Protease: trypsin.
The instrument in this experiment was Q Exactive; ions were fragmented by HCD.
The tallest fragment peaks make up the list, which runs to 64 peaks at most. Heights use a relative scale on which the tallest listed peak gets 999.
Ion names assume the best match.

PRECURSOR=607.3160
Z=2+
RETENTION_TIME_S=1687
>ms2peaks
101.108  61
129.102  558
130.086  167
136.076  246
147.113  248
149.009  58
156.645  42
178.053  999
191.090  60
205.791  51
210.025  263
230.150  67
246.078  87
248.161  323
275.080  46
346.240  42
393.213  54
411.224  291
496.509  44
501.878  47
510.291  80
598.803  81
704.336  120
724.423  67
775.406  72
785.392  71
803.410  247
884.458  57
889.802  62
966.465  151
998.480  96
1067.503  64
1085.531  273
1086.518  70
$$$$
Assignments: 147.113 = y1 | 248.161 = y2 | 411.224 = y3 | 510.291 = y4 | 724.423 = y6 | 884.458 = y7 | 998.480 = y8 | 1085.531 = y9 | 704.336 = b6 | 803.410 = b7 | 966.465 = b8 | 1067.503 = b9 | 129.102 = y1-18 | 130.086 = y1-17 | 230.150 = y2-18 | 393.213 = y3-18 | 785.392 = b7-18 | 101.108 = a1 | 598.803 = precursor-17^2 | 275.080 = internal NC(cam) | 136.076 = Y immonium
What it could be:
* KSNC(cam)TLVYTK - 99%
Modified residues: carbamidomethylation on C4; Formula: C52H88N14O17S; Error: +0.2 ppm; Share of listed intensity explained: 64%; Bonds covered: 8 of 9; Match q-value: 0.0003; Order taken from the database: T5-L6